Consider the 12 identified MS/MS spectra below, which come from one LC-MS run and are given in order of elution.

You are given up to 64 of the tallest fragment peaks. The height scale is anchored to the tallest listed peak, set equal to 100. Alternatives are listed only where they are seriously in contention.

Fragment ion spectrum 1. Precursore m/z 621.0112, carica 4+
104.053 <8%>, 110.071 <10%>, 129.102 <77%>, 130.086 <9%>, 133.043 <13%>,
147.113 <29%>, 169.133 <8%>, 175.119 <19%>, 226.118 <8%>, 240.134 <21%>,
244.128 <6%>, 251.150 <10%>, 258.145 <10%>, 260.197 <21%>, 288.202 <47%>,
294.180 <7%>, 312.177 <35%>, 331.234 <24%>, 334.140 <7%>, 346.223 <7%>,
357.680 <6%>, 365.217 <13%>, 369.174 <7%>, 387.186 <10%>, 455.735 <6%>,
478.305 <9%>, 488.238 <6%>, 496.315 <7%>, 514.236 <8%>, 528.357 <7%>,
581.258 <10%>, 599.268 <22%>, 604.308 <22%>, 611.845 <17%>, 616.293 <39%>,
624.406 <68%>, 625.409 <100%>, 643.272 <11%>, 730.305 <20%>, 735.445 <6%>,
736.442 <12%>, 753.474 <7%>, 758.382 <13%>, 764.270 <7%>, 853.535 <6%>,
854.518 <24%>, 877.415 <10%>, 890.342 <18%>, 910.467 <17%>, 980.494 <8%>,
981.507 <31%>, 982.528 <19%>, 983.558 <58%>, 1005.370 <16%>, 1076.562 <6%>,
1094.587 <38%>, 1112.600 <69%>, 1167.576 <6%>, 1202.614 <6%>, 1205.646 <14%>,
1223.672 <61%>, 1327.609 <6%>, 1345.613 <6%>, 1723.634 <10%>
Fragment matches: imm. M 104.053 | imm. H 110.071 | imm. C(cam) 133.043 | y1 175.119 | b2-H2O 226.118 | b2 244.128 | y2 312.177 | y4 514.236 | y5 643.272 | y6 730.305 | b6 758.382 | y13 2+ 764.270 | y7 890.342 | y8 1005.370 | b11-H2O 1167.576 | b12-H2O 1327.609 | b12 1345.613 | y15 1723.634
Sequence: DKTLYHPVSGSC[Carbamidomethyl]MDC[Carbamidomethyl]SESDHR 0.98
Mods: carbamidomethylation on C12 and carbamidomethylation on C15; Residues the ladder does not order: D1-K2, T3-H6, P7-V8, S9-C12, S18-D19

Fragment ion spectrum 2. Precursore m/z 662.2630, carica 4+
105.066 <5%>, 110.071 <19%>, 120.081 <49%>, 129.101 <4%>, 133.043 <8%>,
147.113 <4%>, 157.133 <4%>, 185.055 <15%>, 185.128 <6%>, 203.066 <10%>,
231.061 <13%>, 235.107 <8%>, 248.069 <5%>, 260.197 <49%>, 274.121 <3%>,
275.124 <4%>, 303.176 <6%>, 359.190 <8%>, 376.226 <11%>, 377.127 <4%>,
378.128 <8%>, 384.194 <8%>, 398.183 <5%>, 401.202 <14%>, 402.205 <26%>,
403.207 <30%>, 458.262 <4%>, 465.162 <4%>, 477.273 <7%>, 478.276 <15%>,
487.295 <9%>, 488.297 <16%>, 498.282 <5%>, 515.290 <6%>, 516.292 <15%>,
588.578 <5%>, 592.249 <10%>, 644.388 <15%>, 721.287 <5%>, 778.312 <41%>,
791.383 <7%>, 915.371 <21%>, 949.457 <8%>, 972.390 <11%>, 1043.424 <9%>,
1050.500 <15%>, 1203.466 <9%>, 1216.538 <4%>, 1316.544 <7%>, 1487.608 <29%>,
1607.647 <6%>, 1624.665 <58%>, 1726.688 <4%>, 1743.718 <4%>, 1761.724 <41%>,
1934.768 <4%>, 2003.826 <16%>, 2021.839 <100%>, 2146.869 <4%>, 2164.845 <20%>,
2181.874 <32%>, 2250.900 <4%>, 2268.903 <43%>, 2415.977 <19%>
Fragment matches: imm. H 110.071 | imm. F 120.081 | imm. C(cam) 133.043 | a2 203.066 | b2 231.061 | internal FS 235.107 | internal SC[Carbamidomethyl] 248.069 | internal LC[Carbamidomethyl] 274.121 | internal HH 275.124 | y3 303.176 | b3 378.128 | internal PYH 398.183 | b4 465.162 | y5 592.249 | y6 721.287 | y7 778.312 | y8 915.371 | y9 972.390 | y10 1043.424 | y11 1203.466 | y12 1316.544 | y14 1487.608 | y15-NH3 1607.647 | y15 1624.665 | y16-H2O 1743.718 | y16 1761.724 | y18-H2O 2003.826 | y18 2021.839 | y19-NH3 2164.845 | y19 2181.874 | y20-H2O 2250.900 | y20 2268.903 | y21 2415.977
Sequence: DDFSC[Carbamidomethyl]PYHHGNLC[Carbamidomethyl]AGHGEC[Carbamidomethyl]EAGR 0.99
Mods: carbamidomethylation on C5, carbamidomethylation on C13 and carbamidomethylation on C19; Residues the ladder does not order: P6-Y7, G10-N11, C19-E20, A21-R23

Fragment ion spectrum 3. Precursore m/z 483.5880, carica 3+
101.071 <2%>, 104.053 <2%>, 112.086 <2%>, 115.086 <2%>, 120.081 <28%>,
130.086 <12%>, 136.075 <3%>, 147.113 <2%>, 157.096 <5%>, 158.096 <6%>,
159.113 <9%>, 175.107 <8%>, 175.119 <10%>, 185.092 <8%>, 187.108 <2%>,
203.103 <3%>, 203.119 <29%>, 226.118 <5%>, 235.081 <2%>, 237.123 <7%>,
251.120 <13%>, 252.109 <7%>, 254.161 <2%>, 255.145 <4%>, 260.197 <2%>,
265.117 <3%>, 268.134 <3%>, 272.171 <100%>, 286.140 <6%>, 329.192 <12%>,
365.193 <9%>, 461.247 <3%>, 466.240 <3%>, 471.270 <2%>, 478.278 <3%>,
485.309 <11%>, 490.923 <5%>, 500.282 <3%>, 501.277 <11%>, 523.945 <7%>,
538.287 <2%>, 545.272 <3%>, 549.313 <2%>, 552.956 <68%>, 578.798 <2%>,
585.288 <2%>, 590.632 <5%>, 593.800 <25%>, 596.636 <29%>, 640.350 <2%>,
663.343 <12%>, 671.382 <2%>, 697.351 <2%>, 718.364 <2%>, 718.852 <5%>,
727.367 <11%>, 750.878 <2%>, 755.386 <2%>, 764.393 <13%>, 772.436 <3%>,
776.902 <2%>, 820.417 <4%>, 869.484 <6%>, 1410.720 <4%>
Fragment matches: imm. Q 101.071 | y1-NH3 130.086 | y1 147.113 | b2-NH3 235.081 | b2 252.109 | y2 260.197 | b3 365.193 | b4-NH3 461.247 | b4 478.278 | y4 485.309 | b5 549.313
Sequence: NHILAGNEDPQLK 0.90
Mods: none; Residues the ladder does not order: N1-H2, G6-D9, P10-Q11

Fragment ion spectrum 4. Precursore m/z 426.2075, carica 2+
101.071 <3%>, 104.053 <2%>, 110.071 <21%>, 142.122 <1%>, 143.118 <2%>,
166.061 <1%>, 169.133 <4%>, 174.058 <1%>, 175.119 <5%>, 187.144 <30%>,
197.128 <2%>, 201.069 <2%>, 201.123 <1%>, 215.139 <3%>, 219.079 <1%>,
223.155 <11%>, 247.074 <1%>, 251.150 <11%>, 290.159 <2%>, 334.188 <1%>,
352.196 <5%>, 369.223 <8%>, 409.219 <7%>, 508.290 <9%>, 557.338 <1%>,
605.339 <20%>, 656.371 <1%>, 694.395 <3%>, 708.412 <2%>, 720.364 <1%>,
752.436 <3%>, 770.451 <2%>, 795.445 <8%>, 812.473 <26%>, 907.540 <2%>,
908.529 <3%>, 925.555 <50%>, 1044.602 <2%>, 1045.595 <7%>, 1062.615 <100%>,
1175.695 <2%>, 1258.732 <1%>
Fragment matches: imm. M 104.053 | y1 175.119 | a2 219.079 | b2 247.074 | y3 409.219 | y4 508.290 | y5 605.339 | y6 720.364
Sequence: MDPVAYR 0.90
Mods: none; Residues the ladder does not order: A5-Y6

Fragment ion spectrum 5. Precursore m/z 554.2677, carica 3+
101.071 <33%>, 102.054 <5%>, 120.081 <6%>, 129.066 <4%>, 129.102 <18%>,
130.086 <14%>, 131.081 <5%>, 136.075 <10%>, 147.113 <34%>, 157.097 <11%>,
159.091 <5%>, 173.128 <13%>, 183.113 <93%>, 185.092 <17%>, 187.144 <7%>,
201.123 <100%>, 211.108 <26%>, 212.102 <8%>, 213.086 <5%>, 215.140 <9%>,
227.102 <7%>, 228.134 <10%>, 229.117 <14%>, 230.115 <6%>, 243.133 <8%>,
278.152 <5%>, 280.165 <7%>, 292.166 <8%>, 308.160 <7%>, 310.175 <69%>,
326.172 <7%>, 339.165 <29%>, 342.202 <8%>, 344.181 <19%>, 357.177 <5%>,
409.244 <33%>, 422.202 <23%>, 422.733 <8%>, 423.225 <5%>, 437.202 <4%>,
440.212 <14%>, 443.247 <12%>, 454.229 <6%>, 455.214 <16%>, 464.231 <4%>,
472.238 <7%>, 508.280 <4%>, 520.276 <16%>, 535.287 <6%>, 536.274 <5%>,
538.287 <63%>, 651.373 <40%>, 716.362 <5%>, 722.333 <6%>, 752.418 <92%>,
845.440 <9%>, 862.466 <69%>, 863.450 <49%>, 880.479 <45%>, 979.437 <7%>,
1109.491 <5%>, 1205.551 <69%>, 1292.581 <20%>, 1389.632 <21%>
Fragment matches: imm. E 102.054 | y1-H2O 129.102 | y1-NH3 130.086 | y1 147.113 | imm. W 159.091 | a2 173.128 | b2-H2O 183.113 | b2 201.123 | y2 278.152 | y3 464.231 | b6-H2O 535.287 | y9 1205.551 | y10 1292.581 | y11 1389.632
Sequence: ISAPSPEEKEEWMK 0.99
Mods: none; Residues the ladder does not order: I1-S2, P6-E11

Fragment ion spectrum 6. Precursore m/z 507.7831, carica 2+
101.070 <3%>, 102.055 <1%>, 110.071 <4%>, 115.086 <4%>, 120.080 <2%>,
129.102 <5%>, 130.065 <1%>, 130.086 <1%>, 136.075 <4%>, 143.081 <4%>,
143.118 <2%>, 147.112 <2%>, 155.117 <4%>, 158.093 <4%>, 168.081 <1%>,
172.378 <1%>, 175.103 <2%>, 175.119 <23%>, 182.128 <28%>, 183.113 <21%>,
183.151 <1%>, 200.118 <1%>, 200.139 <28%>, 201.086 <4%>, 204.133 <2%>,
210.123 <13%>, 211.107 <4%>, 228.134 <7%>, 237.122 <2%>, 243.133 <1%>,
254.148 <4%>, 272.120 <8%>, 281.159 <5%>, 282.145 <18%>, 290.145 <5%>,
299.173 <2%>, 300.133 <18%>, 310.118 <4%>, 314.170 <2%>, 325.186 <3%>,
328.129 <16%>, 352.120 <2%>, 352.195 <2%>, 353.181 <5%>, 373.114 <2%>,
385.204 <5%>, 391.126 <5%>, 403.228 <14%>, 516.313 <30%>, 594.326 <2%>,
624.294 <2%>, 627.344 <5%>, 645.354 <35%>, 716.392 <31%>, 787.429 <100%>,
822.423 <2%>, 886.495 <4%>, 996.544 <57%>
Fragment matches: a1 101.070 | imm. E 102.055 | internal AA-CO 115.086 | internal AA 143.081 | y1-NH3 158.093 | y1 175.119 | a2 200.139 | internal AE 201.086 | b2-H2O 210.123 | b2-NH3 211.107 | b2 228.134 | internal EL 243.133 | b3-H2O 281.159 | b3-NH3 282.145 | y2 290.145 | b3 299.173 | internal AEL 314.170 | b4-H2O 352.195 | b4-NH3 353.181 | internal AAEL 385.204 | y3 403.228 | y4 516.313 | b6-H2O 594.326 | y5-H2O 627.344 | y5 645.354 | y6 716.392 | y7 787.429 | y8 886.495
Sequence: QVAAELLDR 0.99
Mods: none; Residues the ladder does not order: none

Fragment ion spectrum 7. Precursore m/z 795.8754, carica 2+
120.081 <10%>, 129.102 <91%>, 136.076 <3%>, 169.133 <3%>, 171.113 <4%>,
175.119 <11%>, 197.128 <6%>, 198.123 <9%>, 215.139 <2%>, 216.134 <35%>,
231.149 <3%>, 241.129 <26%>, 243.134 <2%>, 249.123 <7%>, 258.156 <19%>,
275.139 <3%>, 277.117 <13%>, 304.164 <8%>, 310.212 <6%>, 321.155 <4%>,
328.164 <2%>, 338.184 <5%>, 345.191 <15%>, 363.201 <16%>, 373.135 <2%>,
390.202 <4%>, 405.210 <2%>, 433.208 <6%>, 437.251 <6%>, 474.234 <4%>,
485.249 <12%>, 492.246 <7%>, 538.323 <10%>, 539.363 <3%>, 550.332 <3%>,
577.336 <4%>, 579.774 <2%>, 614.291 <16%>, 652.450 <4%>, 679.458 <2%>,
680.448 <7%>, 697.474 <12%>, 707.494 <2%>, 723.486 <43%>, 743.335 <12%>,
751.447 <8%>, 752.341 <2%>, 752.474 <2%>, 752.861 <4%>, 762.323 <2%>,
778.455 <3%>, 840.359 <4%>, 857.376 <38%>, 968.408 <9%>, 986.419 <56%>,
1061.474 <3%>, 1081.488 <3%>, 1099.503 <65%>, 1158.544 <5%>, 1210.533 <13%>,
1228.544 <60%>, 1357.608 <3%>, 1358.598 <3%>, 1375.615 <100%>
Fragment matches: imm. F 120.081 | imm. Y 136.076 | y1 175.119 | b2-H2O 198.123 | internal EL-CO 215.139 | b2 216.134 | internal EL 243.134 | internal FE-CO 249.123 | internal FE 277.117 | y2-NH3 321.155 | y2 338.184 | b3-H2O 345.191 | b3 363.201 | internal ENE 373.135 | internal FEL 390.202 | internal KFE 405.210 | b4-H2O 474.234 | y3 485.249 | b4 492.246 | y4 614.291 | y5 743.335 | y6 857.376 | y7-H2O 968.408 | y7 986.419 | y8-H2O 1081.488 | y8 1099.503 | y9-H2O 1210.533 | y9 1228.544 | y10-H2O 1357.608 | y10-NH3 1358.598 | y10 1375.615
Sequence: SKFELENEEFYR 0.99
Mods: none; Residues the ladder does not order: S1-K2

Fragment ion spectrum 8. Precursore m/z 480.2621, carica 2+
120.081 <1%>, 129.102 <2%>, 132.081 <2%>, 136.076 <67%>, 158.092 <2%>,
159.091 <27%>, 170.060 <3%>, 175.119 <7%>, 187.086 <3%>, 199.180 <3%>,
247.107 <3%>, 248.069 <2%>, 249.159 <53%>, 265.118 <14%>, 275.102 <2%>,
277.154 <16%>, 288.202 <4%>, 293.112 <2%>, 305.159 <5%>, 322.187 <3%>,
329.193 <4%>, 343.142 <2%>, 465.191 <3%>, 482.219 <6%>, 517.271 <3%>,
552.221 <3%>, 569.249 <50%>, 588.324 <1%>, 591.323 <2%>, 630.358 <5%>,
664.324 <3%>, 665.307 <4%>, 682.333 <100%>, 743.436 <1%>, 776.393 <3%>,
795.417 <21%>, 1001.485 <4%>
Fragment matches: y1-NH3 158.092 | y1 175.119 | y2 288.202 | y4 517.271 | y5 630.358 | y6 743.436
Sequence: ESILNDIR 0.90
Mods: none; Residues the ladder does not order: E1-S2, N5-D6
Probable second peptide in the scan: YLISC[Carbamidomethyl]FR, 2+, precursor 479.74. Ions: b2 277.154 | y2 322.187 | y3 482.219 | y4 569.249 | y5 682.333 | y6 795.417

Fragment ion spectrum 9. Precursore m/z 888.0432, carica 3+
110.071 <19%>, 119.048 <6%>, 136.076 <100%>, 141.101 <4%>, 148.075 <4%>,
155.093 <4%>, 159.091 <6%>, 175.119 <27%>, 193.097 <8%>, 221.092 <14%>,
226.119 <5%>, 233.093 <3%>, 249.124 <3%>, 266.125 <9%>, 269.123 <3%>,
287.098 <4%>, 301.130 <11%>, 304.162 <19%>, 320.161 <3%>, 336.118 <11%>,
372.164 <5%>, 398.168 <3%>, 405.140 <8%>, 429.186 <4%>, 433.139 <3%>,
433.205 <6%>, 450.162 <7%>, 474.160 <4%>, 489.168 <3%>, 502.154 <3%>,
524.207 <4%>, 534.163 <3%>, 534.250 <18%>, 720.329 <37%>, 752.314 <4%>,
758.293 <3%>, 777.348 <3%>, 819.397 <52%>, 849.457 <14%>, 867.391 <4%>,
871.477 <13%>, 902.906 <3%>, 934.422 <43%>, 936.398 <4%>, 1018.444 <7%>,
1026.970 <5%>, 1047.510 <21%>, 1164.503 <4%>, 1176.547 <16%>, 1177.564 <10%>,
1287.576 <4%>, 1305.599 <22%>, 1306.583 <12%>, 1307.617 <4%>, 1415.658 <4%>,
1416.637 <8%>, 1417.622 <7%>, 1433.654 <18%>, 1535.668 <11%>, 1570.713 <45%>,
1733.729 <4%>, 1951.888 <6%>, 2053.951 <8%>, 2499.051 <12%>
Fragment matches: imm. H 110.071 | imm. Y 136.076 | imm. W 159.091 | y1 175.119 | a2 193.097 | b2 221.092 | internal TF 249.124 | internal HQ 266.125 | internal GDN 287.098 | internal YH 301.130 | y2 304.162 | internal TFA 320.161 | b3 336.118 | internal AYH 372.164 | internal YHQ 429.186 | b4-NH3 433.139 | y3 433.205 | b4 450.162 | internal HQEE 524.207 | y4 534.250 | y5 720.329 | y12-NH3 2+ 777.348 | y6 819.397 | y13 2+ 867.391 | y14 2+ 902.906 | y7 934.422 | y16 2+ 1026.970 | y8 1047.510 | y9 1176.547 | y10-H2O 1287.576 | y10 1305.599 | y11-NH3 1416.637 | y11 1433.654 | y12 1570.713 | y15 1951.888 | y20 2499.051
Sequence: YGDNC[Carbamidomethyl]TFAYHQEEIDVWTEER 0.99
Mods: carbamidomethylation on C5; Residues the ladder does not order: none

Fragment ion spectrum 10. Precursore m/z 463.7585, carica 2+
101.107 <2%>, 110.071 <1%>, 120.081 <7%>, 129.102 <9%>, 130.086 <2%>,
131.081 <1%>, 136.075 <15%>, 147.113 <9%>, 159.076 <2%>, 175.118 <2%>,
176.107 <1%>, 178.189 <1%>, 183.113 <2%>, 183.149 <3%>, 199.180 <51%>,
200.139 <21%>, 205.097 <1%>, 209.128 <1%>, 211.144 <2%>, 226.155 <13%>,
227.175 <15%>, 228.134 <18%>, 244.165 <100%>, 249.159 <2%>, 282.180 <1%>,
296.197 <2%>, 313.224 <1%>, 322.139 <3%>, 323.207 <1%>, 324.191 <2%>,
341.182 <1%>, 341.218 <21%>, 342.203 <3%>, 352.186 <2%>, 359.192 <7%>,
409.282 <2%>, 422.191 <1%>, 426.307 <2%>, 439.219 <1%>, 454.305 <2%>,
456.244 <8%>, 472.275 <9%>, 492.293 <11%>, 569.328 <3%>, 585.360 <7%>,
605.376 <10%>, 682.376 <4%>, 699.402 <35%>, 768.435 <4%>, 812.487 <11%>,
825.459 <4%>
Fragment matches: imm. F 120.081 | a2 131.081 | imm. Y 136.075 | b2 159.076 | y1 175.118 | b3 322.139 | y4 492.293 | y5 605.376 | y6 768.435 | y7 825.459
Sequence: TGYLGFLR 0.90
Mods: none; Residues the ladder does not order: G5-L7

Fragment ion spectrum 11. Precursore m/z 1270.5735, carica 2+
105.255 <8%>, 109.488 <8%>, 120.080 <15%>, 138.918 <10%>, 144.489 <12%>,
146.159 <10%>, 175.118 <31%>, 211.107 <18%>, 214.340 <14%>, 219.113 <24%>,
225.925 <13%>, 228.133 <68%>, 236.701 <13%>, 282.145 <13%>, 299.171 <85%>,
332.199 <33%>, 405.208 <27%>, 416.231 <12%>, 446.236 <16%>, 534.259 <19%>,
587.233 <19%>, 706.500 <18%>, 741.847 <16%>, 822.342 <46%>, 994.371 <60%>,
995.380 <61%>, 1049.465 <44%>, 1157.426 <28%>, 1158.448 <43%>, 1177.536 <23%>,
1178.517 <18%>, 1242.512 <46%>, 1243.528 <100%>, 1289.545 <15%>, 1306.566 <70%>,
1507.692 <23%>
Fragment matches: imm. F 120.080 | y1 175.118 | b2-NH3 211.107 | internal AF 219.113 | b2 228.133 | b3-NH3 282.145 | b3 299.171 | internal AFL 332.199 | y3 405.208 | b4 446.236 | y6 822.342 | y8 1049.465 | y9 1177.536 | y10-NH3 1289.545 | y10 1306.566
Sequence: VQAFLAEC[Carbamidomethyl]DTVEQNIC[Carbamidomethyl]QETER 0.99
Mods: carbamidomethylation on C8 and carbamidomethylation on C16; Residues the ladder does not order: V1-Q2, L5-V11, N14-I15, C16-E18, T19-E20

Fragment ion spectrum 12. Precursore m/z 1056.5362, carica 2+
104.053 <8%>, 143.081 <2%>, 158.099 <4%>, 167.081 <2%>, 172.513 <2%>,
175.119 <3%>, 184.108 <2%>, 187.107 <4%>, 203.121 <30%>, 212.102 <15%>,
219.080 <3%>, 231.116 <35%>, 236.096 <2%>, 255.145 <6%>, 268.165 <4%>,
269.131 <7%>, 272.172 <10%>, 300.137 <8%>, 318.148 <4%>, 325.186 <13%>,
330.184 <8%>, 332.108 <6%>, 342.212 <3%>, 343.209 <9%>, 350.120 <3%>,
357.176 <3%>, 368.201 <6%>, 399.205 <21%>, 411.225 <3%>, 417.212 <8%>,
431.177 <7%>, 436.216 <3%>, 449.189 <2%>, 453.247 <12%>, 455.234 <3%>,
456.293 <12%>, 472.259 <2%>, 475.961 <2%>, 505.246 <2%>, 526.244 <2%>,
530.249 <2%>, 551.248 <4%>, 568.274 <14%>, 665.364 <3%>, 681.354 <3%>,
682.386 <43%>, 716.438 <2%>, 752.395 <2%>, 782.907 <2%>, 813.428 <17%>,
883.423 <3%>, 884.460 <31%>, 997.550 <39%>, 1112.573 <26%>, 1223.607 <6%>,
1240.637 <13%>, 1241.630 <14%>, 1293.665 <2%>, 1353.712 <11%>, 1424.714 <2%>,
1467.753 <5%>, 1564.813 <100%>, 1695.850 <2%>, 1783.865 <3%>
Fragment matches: imm. M 104.053 | y1 175.119 | internal PN-CO 184.108 | internal VS 187.107 | a2 203.121 | internal PN 212.102 | internal SM 219.080 | b2 231.116 | y2-NH3 255.145 | y2 272.172 | internal AMP 300.137 | internal VSM 318.148 | internal PNL 325.186 | b3 330.184 | y3 343.209 | internal LQD 357.176 | b4-H2O 399.205 | internal PELA 411.225 | b4 417.212 | internal PNLQ 453.247 | y4 456.293 | b5-H2O 530.249 | internal PNLQD 568.274 | y6-NH3 665.364 | internal PNLQDI 681.354 | y6 682.386 | y14 2+ 782.907 | y7 813.428 | y16-NH3 2+ 883.423 | y8 884.460 | y9 997.550 | y10 1112.573 | y11-NH3 1223.607 | y11 1240.637 | y11 M+1 1241.630 | y12 1353.712 | y13 1467.753 | y14 1564.813 | y15 1695.850
Sequence: MVVSMPNLQDIAMPELAPR 0.99
Mods: none; Residues the ladder does not order: M1-V2, P14-E15

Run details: Sample conditions: material: cells. The sample was digested using trypsin. The instrument was Orbitrap Fusion Lumos.